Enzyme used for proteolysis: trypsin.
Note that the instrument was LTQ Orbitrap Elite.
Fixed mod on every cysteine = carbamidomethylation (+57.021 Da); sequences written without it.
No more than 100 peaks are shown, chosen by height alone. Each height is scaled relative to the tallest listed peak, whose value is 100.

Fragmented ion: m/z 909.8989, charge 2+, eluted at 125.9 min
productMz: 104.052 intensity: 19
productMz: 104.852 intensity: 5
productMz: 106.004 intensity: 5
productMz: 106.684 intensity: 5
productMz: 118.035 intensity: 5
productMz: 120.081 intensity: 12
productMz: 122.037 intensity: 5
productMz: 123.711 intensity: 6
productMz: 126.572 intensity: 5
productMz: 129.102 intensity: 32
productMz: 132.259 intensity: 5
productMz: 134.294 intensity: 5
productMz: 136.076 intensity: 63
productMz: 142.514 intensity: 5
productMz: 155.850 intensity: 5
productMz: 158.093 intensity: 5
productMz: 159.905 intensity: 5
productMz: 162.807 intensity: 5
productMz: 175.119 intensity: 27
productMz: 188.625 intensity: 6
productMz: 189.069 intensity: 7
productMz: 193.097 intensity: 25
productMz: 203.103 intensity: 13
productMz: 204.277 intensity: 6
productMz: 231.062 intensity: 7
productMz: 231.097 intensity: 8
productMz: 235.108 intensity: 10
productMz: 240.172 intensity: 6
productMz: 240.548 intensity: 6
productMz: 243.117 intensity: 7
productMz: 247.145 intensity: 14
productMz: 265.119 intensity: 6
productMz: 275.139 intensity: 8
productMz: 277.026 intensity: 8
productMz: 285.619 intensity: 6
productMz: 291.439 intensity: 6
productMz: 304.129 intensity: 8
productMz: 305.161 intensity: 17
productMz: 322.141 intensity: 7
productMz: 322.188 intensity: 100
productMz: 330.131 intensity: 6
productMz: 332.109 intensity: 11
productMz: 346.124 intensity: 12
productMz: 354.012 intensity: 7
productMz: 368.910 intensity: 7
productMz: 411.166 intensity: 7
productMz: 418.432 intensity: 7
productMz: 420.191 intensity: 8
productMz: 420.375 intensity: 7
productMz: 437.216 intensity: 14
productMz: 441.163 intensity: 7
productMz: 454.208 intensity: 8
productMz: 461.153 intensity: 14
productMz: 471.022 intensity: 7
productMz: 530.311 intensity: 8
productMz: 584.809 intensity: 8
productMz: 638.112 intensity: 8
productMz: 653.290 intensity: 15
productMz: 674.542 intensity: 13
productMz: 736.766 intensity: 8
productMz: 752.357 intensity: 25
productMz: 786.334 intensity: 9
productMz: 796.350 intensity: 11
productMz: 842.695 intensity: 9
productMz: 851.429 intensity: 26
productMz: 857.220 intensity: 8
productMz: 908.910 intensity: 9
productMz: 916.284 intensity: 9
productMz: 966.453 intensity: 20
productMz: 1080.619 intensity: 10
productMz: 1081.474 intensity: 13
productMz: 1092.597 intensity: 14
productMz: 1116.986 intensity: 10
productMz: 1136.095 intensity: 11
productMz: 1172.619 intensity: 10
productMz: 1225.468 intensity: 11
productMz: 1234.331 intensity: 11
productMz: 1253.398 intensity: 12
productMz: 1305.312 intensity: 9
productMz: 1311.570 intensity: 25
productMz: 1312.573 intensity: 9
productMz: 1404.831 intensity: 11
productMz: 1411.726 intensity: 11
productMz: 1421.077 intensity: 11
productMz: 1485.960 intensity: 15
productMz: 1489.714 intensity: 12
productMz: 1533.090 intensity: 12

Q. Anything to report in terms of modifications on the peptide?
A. No, none.

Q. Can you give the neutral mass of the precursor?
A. 1817.783 Da, the result of (m/z minus 1.00728) times 2.

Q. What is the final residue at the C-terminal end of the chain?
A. R, arginine.

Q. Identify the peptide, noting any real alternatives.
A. GVMGYTEDDVVSEDFR
Posterior probability: 99%

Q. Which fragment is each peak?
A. [(175.119, "y1 +R"), (322.188, "y2 +F"), (437.216, "y3 +D"), (653.290, "y5 +SE"), (752.357, "y6 +V"), (851.429, "y7 +V"), (966.453, "y8 +D"), (1081.474, "y9 +D"), (1311.570, "y11 +TE"), (158.093, "y1-NH3"), (305.161, "y2-NH3"), (420.191, "y3-NH3"), (129.102, "a2"), (189.069, "int MG"), (203.103, "int TE-CO"), (231.062, "int DD"), (231.097, "int TE"), (265.119, "int YT"), (304.129, "int GYT-H2O"), (322.141, "int GYT"), (330.131, "int DDV"), (332.109, "int SED"), (346.124, "int TED"), (461.153, "int TEDD"), (104.052, "Imm-M"), (120.081, "Imm-F"), (136.076, "Imm-Y"), (1312.573, "y11 iso1")]

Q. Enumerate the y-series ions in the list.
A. y1, y2, y3, y5, y6, y7, y8, y9 and y11.

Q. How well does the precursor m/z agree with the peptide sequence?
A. Against the calculated m/z of 909.8962, the error is +3.0 ppm.